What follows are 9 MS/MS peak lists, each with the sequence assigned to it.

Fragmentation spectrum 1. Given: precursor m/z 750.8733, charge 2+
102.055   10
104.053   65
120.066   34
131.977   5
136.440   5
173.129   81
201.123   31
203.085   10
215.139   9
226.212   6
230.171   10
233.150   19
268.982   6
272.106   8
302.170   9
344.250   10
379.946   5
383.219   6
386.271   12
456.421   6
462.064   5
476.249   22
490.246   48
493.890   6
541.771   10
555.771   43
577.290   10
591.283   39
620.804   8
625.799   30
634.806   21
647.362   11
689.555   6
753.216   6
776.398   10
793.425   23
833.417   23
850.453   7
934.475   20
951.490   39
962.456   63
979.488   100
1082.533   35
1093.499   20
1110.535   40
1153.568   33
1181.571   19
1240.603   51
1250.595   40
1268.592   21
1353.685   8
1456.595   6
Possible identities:
1. [+229.1629]-RMFEGEMASLT [0.99]
Mods: a TMT 6/10/11-plex tag on the N-terminus | Elemental formula: C61[13C]4H106N15[15N]O20S2 | Precursor error: +0.3 ppm | Termini: one end was not made by the enzyme
Peaks accounted for: 102.055 (y1-H2O); 104.053 (immonium M); 120.066 (y1); 173.129 (int. SL-CO); 201.123 (int. SL); 203.085 (int. MA); 215.139 (y2-H2O); 230.171 (whole tag); 233.150 (y2); 302.170 (y3-H2O); 386.271 (b1); 490.246 (b6^2); 555.771 (b7^2); 591.283 (b8^2); 625.799 (b9-H2O^2); 634.806 (b9^2); 647.362 (b3-NH3); 776.398 (b4-NH3); 793.425 (b4); 833.417 (b5-NH3); 850.453 (b5); 951.490 (a6); 962.456 (b6-NH3); 979.488 (b6); 1082.533 (a7); 1093.499 (b7-NH3); 1110.535 (b7); 1153.568 (a8); 1181.571 (b8); 1240.603 (a9); 1250.595 (b9-H2O); 1268.592 (b9)

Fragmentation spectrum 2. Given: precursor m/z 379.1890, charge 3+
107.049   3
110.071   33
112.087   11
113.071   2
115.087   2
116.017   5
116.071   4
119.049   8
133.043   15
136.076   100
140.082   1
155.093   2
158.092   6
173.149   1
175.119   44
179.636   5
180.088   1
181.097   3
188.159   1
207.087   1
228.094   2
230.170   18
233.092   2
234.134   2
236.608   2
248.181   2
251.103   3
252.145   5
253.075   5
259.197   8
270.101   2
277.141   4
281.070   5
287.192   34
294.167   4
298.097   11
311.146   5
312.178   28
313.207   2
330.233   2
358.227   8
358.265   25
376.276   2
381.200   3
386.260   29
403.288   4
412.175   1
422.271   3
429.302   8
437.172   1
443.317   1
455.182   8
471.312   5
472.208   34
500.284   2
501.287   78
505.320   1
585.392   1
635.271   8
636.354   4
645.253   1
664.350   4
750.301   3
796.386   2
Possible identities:
1. [+229.1629]-GVDYC[+57.0215]HR [0.99]
Mods: a TMT 6/10/11-plex tag on the N-terminus and carbamidomethylation on C5 | Elemental formula: C45[13C]4H75N14[15N]O14S | Precursor error: +0.7 ppm | Termini: one end was not made by the enzyme
Peaks accounted for: 110.071 (immonium H); 112.087 (immonium R-NH3); 133.043 (immonium C(cam)); 136.076 (immonium Y); 158.092 (y1-NH3); 175.119 (y1); 228.094 (y3-NH3^2); 230.170 (whole tag); 236.608 (y3^2); 259.197 (a1); 270.101 (int. C[+57.0215]H-CO); 287.192 (b1); 294.167 (y2-H2O); 298.097 (int. C[+57.0215]H); 312.178 (y2); 358.265 (a2); 386.260 (b2); 455.182 (y3-NH3); 472.208 (y3); 501.287 (b3); 635.271 (y4); 636.354 (a4); 664.350 (b4); 750.301 (y5)

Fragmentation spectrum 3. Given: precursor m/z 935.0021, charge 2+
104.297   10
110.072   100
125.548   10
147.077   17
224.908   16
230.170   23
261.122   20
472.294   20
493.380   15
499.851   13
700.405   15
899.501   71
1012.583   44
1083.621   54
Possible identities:
1. [+229.1629]-IEVEQALAHPYLEQ [0.90]
Mods: a TMT 6/10/11-plex tag on the N-terminus | Elemental formula: C82[13C]4H134N19[15N]O26 | Precursor error: +0.7 ppm | Termini: one end was not made by the enzyme
Peaks accounted for: 110.072 (immonium H); 147.077 (y1); 230.170 (whole tag); 261.122 (int. PY); 472.294 (b2); 700.405 (b4); 899.501 (b6); 1012.583 (b7); 1083.621 (b8)

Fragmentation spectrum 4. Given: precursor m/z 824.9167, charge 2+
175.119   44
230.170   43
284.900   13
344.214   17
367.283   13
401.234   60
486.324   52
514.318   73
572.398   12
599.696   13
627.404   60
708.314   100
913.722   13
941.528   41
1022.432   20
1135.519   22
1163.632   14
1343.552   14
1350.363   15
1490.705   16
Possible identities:
1. [+229.1629]-NGILAQDSAC[+57.0215]SQR [0.99]
Mods: a TMT 6/10/11-plex tag on the N-terminus and carbamidomethylation on C10 | Elemental formula: C63[13C]4H114N21[15N]O24S | Precursor error: -0.8 ppm | Termini: one end was not made by the enzyme
Peaks accounted for: 175.119 (y1); 230.170 (whole tag); 344.214 (b1); 401.234 (b2); 486.324 (a3); 514.318 (b3); 627.404 (b4); 708.314 (y6); 941.528 (b7); 1022.432 (y9); 1135.519 (y10)

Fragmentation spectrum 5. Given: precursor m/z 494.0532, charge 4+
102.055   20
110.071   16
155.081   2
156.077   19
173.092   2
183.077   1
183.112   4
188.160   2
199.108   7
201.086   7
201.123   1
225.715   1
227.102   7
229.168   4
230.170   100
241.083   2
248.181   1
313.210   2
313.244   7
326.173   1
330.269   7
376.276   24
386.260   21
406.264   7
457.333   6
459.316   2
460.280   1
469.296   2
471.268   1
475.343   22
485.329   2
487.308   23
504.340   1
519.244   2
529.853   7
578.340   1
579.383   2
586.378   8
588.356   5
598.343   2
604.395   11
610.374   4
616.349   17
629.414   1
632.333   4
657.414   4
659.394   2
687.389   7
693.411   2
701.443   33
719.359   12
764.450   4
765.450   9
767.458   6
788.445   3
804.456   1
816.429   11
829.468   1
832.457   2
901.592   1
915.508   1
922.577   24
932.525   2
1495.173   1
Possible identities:
1. K[+229.1629]EEAEVK[+229.1629]PEVK[+229.1629] [0.90]
2. [+229.1629]-KEEAEVK[+229.1629]PEVK[+229.1629] [0.10]
Mods: a TMT 6/10/11-plex tag on K1, a TMT 6/10/11-plex tag on K7 and a TMT 6/10/11-plex tag on K11 | Elemental formula: C80[13C]12H156N17[15N]3O26 | Precursor error: +1.2 ppm
Peaks accounted for (best match): 102.055 (immonium E); 230.170 (whole tag); 326.173 (int. PEV); 330.269 (a1); 376.276 (y1); 457.333 (y2-H2O); 459.316 (a2); 469.296 (b2-H2O); 475.343 (y2); 487.308 (b2); 529.853 (y5^2); 579.383 (y6^2); 586.378 (y3-H2O); 588.356 (a3); 598.343 (b3-H2O); 604.395 (y3); 616.349 (b3); 657.414 (int. AEVK[+229.1629]); 659.394 (a4); 687.389 (b4); 701.443 (y4); 816.429 (b5); 915.508 (b6)

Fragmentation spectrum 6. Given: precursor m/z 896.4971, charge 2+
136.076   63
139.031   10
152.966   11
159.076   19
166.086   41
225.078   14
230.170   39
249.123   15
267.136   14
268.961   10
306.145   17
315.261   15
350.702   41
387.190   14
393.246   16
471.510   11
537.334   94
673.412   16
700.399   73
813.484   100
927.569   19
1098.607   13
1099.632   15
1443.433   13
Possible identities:
1. [+229.1629]-IGHYILGDTLGVGTF [0.90]
Mods: a TMT 6/10/11-plex tag on the N-terminus | Elemental formula: C81[13C]4H131N18[15N]O23 | Precursor error: +1.5 ppm | Termini: one end was not made by the enzyme
Peaks accounted for: 136.076 (immonium Y); 159.076 (int. GT); 166.086 (y1); 230.170 (whole tag); 249.123 (y2-H2O); 267.136 (y2); 306.145 (y3-H2O); 315.261 (a1); 387.190 (int. LGDT); 537.334 (b3); 700.399 (b4); 813.484 (b5); 1098.607 (b8)

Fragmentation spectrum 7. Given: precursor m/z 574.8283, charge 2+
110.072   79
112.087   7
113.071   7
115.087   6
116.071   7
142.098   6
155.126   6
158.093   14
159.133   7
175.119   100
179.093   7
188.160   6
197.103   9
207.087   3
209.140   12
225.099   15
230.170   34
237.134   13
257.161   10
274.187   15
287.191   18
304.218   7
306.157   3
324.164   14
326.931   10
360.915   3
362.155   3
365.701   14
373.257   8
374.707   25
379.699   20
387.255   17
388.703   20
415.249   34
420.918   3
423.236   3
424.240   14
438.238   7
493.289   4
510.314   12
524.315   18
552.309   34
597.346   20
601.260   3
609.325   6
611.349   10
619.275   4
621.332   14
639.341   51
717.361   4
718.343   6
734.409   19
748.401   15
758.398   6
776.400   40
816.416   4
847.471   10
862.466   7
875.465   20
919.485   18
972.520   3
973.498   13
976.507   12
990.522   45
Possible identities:
1. [+229.1629]-GQHSHVVR [0.99]
Mods: a TMT 6/10/11-plex tag on the N-terminus | Elemental formula: C46[13C]4H82N17[15N]O13 | Precursor error: +0.6 ppm | Termini: one end was not made by the enzyme
Peaks accounted for: 110.072 (immonium H); 112.087 (immonium R-NH3); 158.093 (y1-NH3); 175.119 (y1); 197.103 (int. HS-CO); 207.087 (int. HS-H2O); 209.140 (int. HV-CO); 225.099 (int. HS); 230.170 (whole tag); 237.134 (int. HV); 257.161 (y2-NH3); 274.187 (y2); 287.191 (b1); 306.157 (int. SHV-H2O); 324.164 (int. SHV); 362.155 (int. HSH); 373.257 (y3); 379.699 (b5-H2O^2); 387.255 (a2); 388.703 (b5^2); 415.249 (b2); 423.236 (int. SHVV); 438.238 (b6^2); 493.289 (y4-NH3); 510.314 (y4); 524.315 (a3); 552.309 (b3); 597.346 (y5); 611.349 (a4); 621.332 (b4-H2O); 639.341 (b4); 734.409 (y6); 748.401 (a5); 776.400 (b5); 847.471 (a6); 862.466 (y7); 875.465 (b6)

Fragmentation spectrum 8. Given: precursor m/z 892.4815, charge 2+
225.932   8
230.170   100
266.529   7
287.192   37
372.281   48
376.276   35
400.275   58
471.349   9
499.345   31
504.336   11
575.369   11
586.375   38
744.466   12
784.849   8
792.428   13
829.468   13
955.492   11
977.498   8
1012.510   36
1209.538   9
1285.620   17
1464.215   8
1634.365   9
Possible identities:
1. [+229.1629]-GIVSWGYGC[+57.0215]AQK[+229.1629] [0.99]
Mods: a TMT 6/10/11-plex tag on the N-terminus, carbamidomethylation on C9 and a TMT 6/10/11-plex tag on K12 | Elemental formula: C75[13C]8H128N18[15N]2O21S | Precursor error: -0.5 ppm | Termini: one end was not made by the enzyme
Peaks accounted for: 230.170 (whole tag); 287.192 (b1); 372.281 (a2); 376.276 (y1); 400.275 (b2); 471.349 (a3); 499.345 (b3); 504.336 (y2); 575.369 (y3); 586.375 (b4); 792.428 (y5); 829.468 (b6); 955.492 (y6); 1012.510 (y7); 1285.620 (y9)

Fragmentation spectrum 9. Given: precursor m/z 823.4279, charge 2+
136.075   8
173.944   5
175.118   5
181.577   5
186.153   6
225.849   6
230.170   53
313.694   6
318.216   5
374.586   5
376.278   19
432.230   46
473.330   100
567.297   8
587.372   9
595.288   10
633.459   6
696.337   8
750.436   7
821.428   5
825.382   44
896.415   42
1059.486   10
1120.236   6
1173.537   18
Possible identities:
1. [+229.1629]-SDYTEAYNPK[+229.1629] [0.99]
Mods: a TMT 6/10/11-plex tag on the N-terminus and a TMT 6/10/11-plex tag on K10 | Elemental formula: C68[13C]8H114N14[15N]2O24 | Precursor error: +0.7 ppm | Termini: one end was not made by the enzyme
Peaks accounted for: 136.075 (immonium Y); 230.170 (whole tag); 376.278 (y1); 432.230 (b2); 473.330 (y2); 567.297 (a3); 587.372 (y3); 595.288 (b3); 696.337 (b4); 750.436 (y4); 825.382 (b5); 896.415 (b6); 1059.486 (b7); 1173.537 (b8)

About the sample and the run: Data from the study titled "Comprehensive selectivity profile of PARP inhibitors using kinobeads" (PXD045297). The sample is from Homo sapiens. Lysate mix (HEK293, K-562, placenta, HepG2) incubated with kinobeads and inhibitor dose series (30 uM start, 5-fold dilution); TMT labelled, no offline fractionation, Orbitrap LC-MS/MS. Peptides were produced with trypsin as the protease.